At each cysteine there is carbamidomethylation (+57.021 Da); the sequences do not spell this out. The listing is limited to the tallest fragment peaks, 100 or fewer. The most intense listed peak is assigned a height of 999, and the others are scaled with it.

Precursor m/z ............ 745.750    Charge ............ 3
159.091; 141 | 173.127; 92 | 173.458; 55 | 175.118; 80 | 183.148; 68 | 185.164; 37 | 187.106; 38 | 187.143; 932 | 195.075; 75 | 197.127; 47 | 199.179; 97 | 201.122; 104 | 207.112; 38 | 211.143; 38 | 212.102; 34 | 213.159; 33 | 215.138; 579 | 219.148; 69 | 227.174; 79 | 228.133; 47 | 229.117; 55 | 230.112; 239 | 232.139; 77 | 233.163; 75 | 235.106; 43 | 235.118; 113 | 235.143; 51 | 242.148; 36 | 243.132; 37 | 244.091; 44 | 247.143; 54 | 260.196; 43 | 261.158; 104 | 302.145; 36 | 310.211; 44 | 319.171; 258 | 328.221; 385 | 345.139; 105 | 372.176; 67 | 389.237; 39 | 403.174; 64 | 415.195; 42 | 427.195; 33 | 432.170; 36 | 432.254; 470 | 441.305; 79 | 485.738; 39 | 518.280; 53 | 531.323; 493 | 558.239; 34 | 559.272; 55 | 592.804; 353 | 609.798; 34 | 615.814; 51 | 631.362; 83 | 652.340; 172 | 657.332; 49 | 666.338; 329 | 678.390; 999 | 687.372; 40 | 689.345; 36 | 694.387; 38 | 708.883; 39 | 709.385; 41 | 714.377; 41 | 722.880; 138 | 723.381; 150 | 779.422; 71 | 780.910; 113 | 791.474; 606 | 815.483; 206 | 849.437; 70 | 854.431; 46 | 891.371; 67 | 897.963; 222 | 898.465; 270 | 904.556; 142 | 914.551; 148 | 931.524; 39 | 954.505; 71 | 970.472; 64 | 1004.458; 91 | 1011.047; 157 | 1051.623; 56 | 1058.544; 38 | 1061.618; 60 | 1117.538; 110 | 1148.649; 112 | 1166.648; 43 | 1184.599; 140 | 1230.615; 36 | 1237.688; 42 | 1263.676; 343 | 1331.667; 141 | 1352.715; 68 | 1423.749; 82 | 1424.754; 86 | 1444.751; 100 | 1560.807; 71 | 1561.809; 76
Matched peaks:
175.118 y1 +R
232.139 y2 +G
319.171 y3 +S
432.254 y4 +L
531.323 y5 +V
678.390 y6 +F
791.474 y7 +L
904.556 y8 +L
1051.623 y9 +F
1166.648 y10 +D
1237.688 y11 +A
1352.715 y12 +D
1423.749 y13 +A
1560.807 y14 +H
780.910 y14²⁺
849.437 y15²⁺ +H
897.963 y16²⁺ +P
954.505 y17²⁺ +L
1011.047 y18²⁺ +L
215.138 b2 +TI
328.221 b3 +L
441.305 b4 +L
1184.599 b11
592.804 b11²⁺
1331.667 b12 +F
666.338 b12²⁺
1444.751 b13 +L
722.880 b13²⁺
779.422 b14²⁺ +L
302.145 y3-NH3
1148.649 y10-H2O
197.127 b2-H2O
310.211 b3-H2O
657.332 b12-H2O²⁺
187.143 a2
173.127 int. LS-CO
183.148 int. LP-CO
185.164 int. VL-CO
199.179 int. IL-CO
201.122 int. LS
211.143 int. LP
213.159 int. VL
219.148 int. FV-CO
227.174 int. IL
233.163 int. FL-CO
235.118 int. PH
247.143 int. FV
261.158 int. FL
372.176 int. PHH
558.239 int. PHHAD
723.381 b13²⁺ M+1
898.465 y16²⁺ M+1
1424.754 y13 M+1
1561.809 y14 M+1
Possible identities:
- TILLPHHADADFLLFVLSGR (0.99)
Modifications: none
Molecular formula: C105H163N27O27
Cleavages seen: 18 of 19
Peptide ends: one end was not made by the enzyme
Order taken from the database: T1-I2

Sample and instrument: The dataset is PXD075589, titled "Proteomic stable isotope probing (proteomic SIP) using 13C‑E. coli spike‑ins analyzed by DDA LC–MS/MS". Experimental condition: organism: mouse gut microbiome with Escherichia coli spike-in; material: feces peptides spiked with E. coli peptides; treatment: 13C-labeled E. coli peptide spike-in; dose: 50 atom% 13C. The peptides come from proteins digested with trypsin. Spectra were acquired by HCD fragmentation; the instrument was Orbitrap Fusion.